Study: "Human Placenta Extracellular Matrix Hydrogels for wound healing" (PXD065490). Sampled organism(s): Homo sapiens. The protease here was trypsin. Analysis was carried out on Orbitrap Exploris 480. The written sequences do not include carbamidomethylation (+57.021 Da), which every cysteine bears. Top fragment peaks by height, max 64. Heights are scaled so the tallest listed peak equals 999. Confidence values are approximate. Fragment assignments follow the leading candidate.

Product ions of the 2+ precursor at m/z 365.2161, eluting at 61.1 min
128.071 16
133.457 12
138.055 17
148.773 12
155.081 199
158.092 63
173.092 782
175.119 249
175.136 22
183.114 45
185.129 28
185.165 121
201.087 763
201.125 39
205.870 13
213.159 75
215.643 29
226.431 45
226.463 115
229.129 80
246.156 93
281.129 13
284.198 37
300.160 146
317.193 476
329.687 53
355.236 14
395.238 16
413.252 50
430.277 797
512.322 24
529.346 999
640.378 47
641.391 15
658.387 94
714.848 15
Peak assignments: {"175.119": "y1", "246.156": "y2", "317.193": "y3", "430.277": "y4", "215.643": "y4^2", "529.346": "y5", "658.387": "y6", "201.087": "b2", "158.092": "y1-17", "229.129": "y2-17", "413.252": "y4-17", "512.322": "y5-17", "640.378": "y6-18", "173.092": "a2", "185.129": "int(LA)", "185.165": "int(VL-28)", "213.159": "int(VL)", "284.198": "int(VLA)", "355.236": "int(VLAA)"}
Candidate: AEVLAAR
Match confidence: 0.99
Also possible: none
Calculated monoisotopic mass: 728.4181 Da
Precursor mass error: -0.6 ppm
Explained intensity: 86%
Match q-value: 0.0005
Order taken from the database: none